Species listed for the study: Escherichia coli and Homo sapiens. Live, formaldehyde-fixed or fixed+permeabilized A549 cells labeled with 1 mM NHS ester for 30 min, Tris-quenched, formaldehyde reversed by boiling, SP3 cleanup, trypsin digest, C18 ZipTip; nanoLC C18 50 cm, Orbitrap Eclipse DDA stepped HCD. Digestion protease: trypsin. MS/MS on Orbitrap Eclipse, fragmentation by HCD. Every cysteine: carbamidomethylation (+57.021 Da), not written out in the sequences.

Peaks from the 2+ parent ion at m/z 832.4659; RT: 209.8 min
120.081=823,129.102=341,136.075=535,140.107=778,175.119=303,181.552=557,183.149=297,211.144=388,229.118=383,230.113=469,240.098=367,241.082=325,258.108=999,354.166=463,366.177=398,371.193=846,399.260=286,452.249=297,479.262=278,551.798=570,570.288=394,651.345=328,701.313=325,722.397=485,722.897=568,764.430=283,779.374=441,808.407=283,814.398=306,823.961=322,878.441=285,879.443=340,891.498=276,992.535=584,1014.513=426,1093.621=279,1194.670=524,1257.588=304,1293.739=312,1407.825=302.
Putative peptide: QELVTK(prop)IDHILDAL
Chance of being right: 40%
Also possible: other (60%)
Precursor neutral mass: 1662.917 Da
Peak labels: {"229.118": "int. ID", "230.113": "a(2)", "240.098": "b(2)-H2O", "241.082": "b(2)-NH3", "258.108": "b(2)", "354.166": "b(3)-NH3", "366.177": "int. IDH", "371.193": "b(3)", "399.260": "int. TK(prop)I", "452.249": "b(4)-H2O", "479.262": "int. IDHI", "551.798": "b(9)-H2O++", "722.397": "b(12)-H2O++", "722.897": "b(12)-H2O++ iso1", "823.961": "precursor-NH3++", "891.498": "y(8)-H2O", "1093.621": "y(9)", "1194.670": "y(10)", "1293.739": "y(11)"}